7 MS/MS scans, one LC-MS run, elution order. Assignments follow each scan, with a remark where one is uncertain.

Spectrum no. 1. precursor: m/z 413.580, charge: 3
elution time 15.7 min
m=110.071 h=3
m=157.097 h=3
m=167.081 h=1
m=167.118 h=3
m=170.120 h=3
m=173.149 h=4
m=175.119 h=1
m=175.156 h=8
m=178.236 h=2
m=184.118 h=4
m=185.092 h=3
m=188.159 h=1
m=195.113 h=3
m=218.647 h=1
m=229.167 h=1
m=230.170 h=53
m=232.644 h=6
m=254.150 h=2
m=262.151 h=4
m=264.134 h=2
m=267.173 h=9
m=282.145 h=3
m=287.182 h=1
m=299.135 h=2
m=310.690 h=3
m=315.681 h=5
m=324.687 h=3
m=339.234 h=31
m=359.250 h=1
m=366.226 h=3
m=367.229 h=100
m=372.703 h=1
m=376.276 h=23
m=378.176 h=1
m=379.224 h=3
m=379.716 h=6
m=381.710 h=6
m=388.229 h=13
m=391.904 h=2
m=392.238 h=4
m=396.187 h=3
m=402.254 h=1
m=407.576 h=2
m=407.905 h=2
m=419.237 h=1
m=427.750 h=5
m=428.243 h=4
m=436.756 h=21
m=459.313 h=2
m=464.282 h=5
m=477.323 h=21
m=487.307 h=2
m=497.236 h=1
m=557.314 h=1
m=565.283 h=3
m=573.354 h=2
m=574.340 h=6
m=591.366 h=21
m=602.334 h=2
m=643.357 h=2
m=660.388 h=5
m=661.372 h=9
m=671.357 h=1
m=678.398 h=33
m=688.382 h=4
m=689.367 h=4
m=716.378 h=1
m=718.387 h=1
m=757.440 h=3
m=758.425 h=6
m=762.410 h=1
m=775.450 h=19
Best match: [TMT6plex]-HPPSNTK[TMT6plex]
P(correct): 99%
Matched intensity: 86%
Bonds covered: 6 of 6
Matched peaks:
| m/z | ion |
|---|---|
| 376.28 | y1 |
| 477.32 | y2 |
| 591.37 | y3 |
| 678.40 | y4 |
| 775.45 | y5 |
| 388.23 | y5++ |
| 436.76 | y6++ |
| 367.23 | b1 |
| 184.12 | b1++ |
| 464.28 | b2 |
| 232.64 | b2++ |
| 324.69 | b4++ |
| 762.41 | b5 |
| 381.71 | b5++ |
| 359.25 | y1-NH3 |
| 459.31 | y2-H2O |
| 573.35 | y3-H2O |
| 574.34 | y3-NH3 |
| 287.18 | y3-H2O++ |
| 660.39 | y4-H2O |
| 661.37 | y4-NH3 |
| 757.44 | y5-H2O |
| 758.43 | y5-NH3 |
| 379.22 | y5-H2O++ |
| 379.72 | y5-NH3++ |
| 427.75 | y6-H2O++ |
| 428.24 | y6-NH3++ |
| 315.68 | b4-H2O++ |
| 372.70 | b5-H2O++ |
| 339.23 | a1 |
| 407.58 | precursor-H2O+++ |
| 407.91 | precursor-NH3+++ |
| 157.10 | internal PS-CO |
| 167.08 | internal PS-H2O |
| 167.12 | internal PP-CO |
| 185.09 | internal PS |
| 195.11 | internal PP |
| 264.13 | internal PPS-H2O |
| 282.15 | internal PPS |
| 299.14 | internal PSN |
| 396.19 | internal PPSN |
| 497.24 | internal PPSNT |
| 110.07 | imm H |
| 230.17 | tag ion |

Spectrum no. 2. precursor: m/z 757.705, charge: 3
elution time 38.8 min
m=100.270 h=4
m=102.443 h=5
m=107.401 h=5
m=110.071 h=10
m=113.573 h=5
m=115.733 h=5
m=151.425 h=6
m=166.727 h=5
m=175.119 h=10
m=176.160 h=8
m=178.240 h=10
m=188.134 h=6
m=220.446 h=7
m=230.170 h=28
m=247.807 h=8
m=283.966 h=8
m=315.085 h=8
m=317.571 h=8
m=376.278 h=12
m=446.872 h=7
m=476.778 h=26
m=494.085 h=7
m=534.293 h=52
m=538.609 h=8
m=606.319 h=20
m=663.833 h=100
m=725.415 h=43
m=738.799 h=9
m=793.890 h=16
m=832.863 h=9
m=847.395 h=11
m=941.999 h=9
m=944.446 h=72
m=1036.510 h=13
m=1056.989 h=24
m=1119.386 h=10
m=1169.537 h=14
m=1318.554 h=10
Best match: [TMT6plex]-K[TMT6plex]YSDDSGDPYFTSSSR via the M+1 peak
P(correct): 90%
Matched intensity: 56%
Bonds covered: 7 of 15
Matched peaks:
| m/z | ion |
|---|---|
| 175.12 | y1 |
| 847.40 | y7 |
| 944.45 | y8 |
| 1318.55 | y12 |
| 476.78 | b4++ |
| 534.29 | b5++ |
| 606.32 | b7++ |
| 663.83 | b8++ |
| 793.89 | b10++ |
| 230.17 | tag ion |

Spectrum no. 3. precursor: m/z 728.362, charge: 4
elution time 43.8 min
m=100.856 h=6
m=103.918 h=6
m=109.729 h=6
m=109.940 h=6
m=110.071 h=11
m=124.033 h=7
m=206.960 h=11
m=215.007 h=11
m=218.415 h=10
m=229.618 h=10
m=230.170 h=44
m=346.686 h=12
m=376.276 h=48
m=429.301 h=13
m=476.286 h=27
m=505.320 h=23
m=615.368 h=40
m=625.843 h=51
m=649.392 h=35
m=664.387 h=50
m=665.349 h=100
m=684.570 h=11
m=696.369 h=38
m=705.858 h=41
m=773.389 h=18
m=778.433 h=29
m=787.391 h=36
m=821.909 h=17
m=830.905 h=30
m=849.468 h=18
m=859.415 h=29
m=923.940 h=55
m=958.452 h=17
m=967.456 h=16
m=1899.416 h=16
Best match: [TMT6plex]-K[TMT6plex]YSNPSN[Deamidated]C[Carbamidomethyl]YSGESQAIC[Carbamidomethyl]EK[TMT6plex]
P(correct): 90%
Matched intensity: 65%
Bonds covered: 13 of 18
Matched peaks:
| m/z | ion |
|---|---|
| 376.28 | y1 |
| 505.32 | y2 |
| 665.35 | y3 |
| 778.43 | y4 |
| 849.47 | y5 |
| 476.29 | b4++ |
| 625.84 | b7++ |
| 705.86 | b8++ |
| 787.39 | b9++ |
| 830.91 | b10++ |
| 859.42 | b11++ |
| 923.94 | b12++ |
| 967.46 | b13++ |
| 821.91 | b10-H2O++ |
| 958.45 | b13-H2O++ |
| 230.17 | tag ion |

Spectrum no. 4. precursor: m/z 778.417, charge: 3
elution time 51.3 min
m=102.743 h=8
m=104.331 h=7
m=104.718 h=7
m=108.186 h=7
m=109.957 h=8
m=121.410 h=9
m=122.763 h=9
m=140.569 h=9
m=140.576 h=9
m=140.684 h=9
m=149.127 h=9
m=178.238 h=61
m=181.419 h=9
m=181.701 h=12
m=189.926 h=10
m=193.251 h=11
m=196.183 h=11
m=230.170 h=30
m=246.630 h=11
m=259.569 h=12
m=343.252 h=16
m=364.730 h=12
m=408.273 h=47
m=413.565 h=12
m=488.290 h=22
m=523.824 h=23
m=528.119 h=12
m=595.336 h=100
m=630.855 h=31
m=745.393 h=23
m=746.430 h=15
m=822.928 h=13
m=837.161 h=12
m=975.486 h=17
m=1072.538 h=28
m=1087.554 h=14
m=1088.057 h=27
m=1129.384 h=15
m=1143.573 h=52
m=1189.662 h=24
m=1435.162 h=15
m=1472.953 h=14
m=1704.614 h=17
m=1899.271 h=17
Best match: [TMT6plex]-IK[TMT6plex]DC[Carbamidomethyl]VDAPTEGSALGNAR via the M+1 peak
P(correct): 90%
Matched intensity: 47%
Bonds covered: 7 of 17
Matched peaks:
| m/z | ion |
|---|---|
| 745.39 | y8 |
| 975.49 | y10 |
| 1072.54 | y11 |
| 1143.57 | y12 |
| 343.25 | b1 |
| 408.27 | b3++ |
| 488.29 | b4++ |
| 1189.66 | b6 |
| 595.34 | b6++ |
| 630.86 | b7++ |
| 230.17 | tag ion |

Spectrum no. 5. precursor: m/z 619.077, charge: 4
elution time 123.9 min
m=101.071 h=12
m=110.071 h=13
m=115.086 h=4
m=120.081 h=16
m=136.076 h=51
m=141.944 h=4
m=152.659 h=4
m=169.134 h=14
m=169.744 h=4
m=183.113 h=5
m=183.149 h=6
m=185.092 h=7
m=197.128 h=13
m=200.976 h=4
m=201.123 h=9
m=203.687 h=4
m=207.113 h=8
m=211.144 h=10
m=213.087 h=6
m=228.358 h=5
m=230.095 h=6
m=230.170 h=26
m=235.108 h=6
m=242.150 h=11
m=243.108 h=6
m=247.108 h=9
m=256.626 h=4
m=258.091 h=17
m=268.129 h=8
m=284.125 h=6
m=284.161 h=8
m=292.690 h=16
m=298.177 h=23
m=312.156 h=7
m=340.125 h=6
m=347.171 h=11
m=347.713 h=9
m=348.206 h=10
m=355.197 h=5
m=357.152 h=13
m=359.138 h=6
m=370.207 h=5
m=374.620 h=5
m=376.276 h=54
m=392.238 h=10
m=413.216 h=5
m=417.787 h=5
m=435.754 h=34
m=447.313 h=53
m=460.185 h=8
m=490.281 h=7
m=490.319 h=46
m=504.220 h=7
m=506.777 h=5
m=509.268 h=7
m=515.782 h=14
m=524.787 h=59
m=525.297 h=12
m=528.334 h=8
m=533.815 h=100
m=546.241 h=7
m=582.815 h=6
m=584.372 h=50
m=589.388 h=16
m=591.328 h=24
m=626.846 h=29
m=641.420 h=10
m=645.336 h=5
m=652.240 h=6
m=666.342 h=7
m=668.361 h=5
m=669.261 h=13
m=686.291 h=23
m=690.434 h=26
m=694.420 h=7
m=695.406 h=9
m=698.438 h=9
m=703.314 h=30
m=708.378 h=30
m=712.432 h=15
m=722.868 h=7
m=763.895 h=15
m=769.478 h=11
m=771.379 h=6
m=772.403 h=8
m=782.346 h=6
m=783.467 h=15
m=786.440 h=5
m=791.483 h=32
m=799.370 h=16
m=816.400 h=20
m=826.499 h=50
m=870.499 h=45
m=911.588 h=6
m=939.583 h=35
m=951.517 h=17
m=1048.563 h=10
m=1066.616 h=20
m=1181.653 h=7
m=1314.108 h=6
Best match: [TMT6plex]-M[Oxidation]FTRLVC[Carbamidomethyl]ISDYEQHAK[TMT6plex] via the M+1 peak
P(correct): 80%
Matched peaks:
| m/z | ion |
|---|---|
| 376.28 | y1 |
| 447.31 | y2 |
| 584.37 | y3 |
| 292.69 | y3++ |
| 712.43 | y4 |
| 694.42 | y4-H2O |
| 695.41 | y4-NH3 |
| 348.21 | y4-NH3++ |
| 668.36 | b9-H2O++ |
| 101.07 | imm Q |
| 110.07 | imm H |
| 120.08 | imm F |
| 136.08 | imm Y |
| 230.17 | tag ion |

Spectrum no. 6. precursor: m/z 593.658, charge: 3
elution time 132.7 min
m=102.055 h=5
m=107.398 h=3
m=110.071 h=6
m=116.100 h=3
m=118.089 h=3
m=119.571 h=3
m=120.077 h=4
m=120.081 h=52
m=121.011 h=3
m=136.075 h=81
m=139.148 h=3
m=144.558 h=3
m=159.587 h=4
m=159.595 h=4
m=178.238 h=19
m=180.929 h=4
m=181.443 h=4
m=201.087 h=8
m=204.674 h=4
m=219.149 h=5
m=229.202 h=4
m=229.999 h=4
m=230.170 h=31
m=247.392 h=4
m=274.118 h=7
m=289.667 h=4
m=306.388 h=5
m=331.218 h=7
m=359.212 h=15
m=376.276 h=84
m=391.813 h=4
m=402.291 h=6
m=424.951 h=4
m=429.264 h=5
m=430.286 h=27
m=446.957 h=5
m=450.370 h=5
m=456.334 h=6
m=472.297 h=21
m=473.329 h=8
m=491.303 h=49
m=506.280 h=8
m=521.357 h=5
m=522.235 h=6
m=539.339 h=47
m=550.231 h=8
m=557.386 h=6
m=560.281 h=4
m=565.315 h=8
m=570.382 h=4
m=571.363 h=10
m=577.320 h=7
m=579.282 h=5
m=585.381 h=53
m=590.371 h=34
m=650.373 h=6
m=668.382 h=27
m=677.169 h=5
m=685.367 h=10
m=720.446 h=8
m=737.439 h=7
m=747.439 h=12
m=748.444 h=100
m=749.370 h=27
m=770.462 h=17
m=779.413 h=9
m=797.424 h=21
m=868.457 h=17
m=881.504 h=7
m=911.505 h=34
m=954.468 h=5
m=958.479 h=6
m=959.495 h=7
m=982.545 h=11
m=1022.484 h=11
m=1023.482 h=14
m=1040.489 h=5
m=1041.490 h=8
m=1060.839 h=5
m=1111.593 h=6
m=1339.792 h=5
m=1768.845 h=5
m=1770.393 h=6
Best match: [TMT6plex]-ELLYYAEEYK[TMT6plex]
P(correct): 99%
Matched intensity: 53%
Bonds covered: 9 of 9
Matched peaks:
| m/z | ion |
|---|---|
| 376.28 | y1 |
| 539.34 | y2 |
| 668.38 | y3 |
| 797.42 | y4 |
| 868.46 | y5 |
| 359.21 | b1 |
| 472.30 | b2 |
| 585.38 | b3 |
| 748.44 | b4 |
| 911.51 | b5 |
| 982.55 | b6 |
| 1111.59 | b7 |
| 650.37 | y3-H2O |
| 779.41 | y4-H2O |
| 331.22 | a1 |
| 557.39 | a3 |
| 720.45 | a4 |
| 201.09 | internal AE |
| 102.06 | imm E |
| 136.08 | imm Y |
| 230.17 | tag ion |

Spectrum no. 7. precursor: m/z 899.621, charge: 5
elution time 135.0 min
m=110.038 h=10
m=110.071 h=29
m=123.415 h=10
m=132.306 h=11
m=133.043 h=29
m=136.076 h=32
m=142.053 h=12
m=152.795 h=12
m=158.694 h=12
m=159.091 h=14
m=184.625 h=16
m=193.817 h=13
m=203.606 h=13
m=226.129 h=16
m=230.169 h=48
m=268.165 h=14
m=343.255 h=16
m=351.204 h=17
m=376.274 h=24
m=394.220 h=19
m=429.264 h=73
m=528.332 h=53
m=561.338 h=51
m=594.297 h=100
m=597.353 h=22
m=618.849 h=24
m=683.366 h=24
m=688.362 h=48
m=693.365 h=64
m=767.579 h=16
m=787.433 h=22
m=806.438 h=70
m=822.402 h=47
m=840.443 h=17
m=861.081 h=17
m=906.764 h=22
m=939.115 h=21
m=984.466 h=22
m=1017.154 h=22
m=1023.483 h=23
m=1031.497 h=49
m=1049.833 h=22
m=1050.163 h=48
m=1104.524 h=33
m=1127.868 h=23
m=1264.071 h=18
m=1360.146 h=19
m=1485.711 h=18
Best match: [TMT6plex]-AQVC[Carbamidomethyl]VEDISDILEEHAEQHFHPYVAYC[Carbamidomethyl]SNEVYQQR via the M+1 peak
P(correct): 85%
Matched intensity: 51%
Bonds covered: 10 of 34
Matched peaks:
| m/z | ion |
|---|---|
| 594.30 | y4 |
| 693.37 | y5 |
| 822.40 | y6 |
| 1023.48 | y8 |
| 429.26 | b2 |
| 528.33 | b3 |
| 688.36 | b4 |
| 787.43 | b5 |
| 1031.50 | b7 |
| 1049.83 | b25+++ |
| 110.07 | imm H |
| 133.04 | imm C(cam) |
| 136.08 | imm Y |
| 230.17 | tag ion |
| 1050.16 | b25+++ iso1 |

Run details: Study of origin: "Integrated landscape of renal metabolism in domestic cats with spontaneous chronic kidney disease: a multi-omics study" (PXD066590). organism=Felis catus. Enzyme: trypsin. MS used: Orbitrap Fusion Lumos.